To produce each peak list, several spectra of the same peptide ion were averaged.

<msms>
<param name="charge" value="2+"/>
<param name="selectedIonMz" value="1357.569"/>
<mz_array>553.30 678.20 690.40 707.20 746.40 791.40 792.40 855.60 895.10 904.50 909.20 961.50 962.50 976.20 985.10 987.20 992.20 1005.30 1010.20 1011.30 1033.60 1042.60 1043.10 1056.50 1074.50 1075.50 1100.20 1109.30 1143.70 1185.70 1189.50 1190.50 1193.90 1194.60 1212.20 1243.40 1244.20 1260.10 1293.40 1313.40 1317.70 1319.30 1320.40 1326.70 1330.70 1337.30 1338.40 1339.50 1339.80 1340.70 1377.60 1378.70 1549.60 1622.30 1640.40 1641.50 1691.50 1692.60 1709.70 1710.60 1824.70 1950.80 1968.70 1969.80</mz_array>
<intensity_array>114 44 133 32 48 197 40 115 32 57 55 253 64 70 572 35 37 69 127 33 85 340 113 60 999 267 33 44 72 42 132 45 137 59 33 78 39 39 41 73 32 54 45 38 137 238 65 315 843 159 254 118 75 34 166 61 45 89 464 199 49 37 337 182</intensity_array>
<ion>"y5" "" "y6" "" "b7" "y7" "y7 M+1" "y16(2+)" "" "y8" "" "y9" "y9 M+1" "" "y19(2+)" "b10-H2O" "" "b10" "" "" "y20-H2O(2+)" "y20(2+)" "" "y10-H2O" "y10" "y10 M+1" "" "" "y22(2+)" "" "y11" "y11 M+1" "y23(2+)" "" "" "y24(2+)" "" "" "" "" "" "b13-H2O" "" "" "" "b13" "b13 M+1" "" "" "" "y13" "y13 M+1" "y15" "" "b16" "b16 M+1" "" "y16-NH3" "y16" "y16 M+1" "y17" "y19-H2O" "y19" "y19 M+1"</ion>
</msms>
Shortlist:
#1 EVVTSDDGSDC[Carbamidomethyl]GDGMDLGLTHSFSGR - 99%
Molecular formula: C108H168N32O46S2; Calculated monoisotopic mass: 2713.1232 Da; Share of listed intensity explained: 71%; Bonds covered: 16 of 25; Protein match: Fibrinogen alpha chain (Fga, P06399)

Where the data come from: Species of origin: Rattus norvegicus. The method of fragmentation was CID. Fragment masses are of low resolution, good to about 0.5 m/z.